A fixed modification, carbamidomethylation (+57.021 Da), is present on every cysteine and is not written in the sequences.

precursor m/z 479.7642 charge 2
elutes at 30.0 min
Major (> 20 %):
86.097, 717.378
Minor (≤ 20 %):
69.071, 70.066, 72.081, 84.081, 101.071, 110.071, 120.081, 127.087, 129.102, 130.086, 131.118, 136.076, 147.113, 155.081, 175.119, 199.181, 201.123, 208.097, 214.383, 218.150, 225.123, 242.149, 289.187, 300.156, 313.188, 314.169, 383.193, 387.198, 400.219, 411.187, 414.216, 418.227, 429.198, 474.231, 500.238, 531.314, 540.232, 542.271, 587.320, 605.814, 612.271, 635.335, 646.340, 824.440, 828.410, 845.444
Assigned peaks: 147.11 y1 +K, 218.15 y2 +A, 289.19 y3 +A, 418.23 y4 +E, 531.31 y5 +I, 646.34 y6 +D, 717.38 y7 +A, 845.44 y8 +Q, 242.15 b2 +IQ, 313.19 b3 +A, 129.10 y1-H2O, 130.09 y1-NH3, 201.12 y2-NH3, 400.22 y4-H2O, 828.41 y8-NH3, 414.22 y8-H2O^2+, 225.12 b2-NH3, 411.19 b4-NH3, 300.16 int ADI, 314.17 int IEA, 429.20 int ADIE, 84.08 immonium K-NH3, 86.10 immonium L/I, 101.07 immonium Q
Candidate peptides:
1. IQADIEAAK (99%)
PTMs: none | Elemental formula: C41H71N11O15 | Mass error: +0.8 ppm | Share of listed intensity explained: 74% | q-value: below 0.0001 | Source protein: Arp2/3 complex 34 kDa subunit (DPMN_062582, A0A9D4C9Z3) | Protein's organism: Dreissena polymorpha | Precursor neutral mass: 957.514 Da | Stretches of unproven order: none

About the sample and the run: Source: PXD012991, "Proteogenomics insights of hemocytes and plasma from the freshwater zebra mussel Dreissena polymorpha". Organism(s): Dreissena polymorpha. Protein digestion was performed with trypsin. The instrument in this experiment was Q Exactive.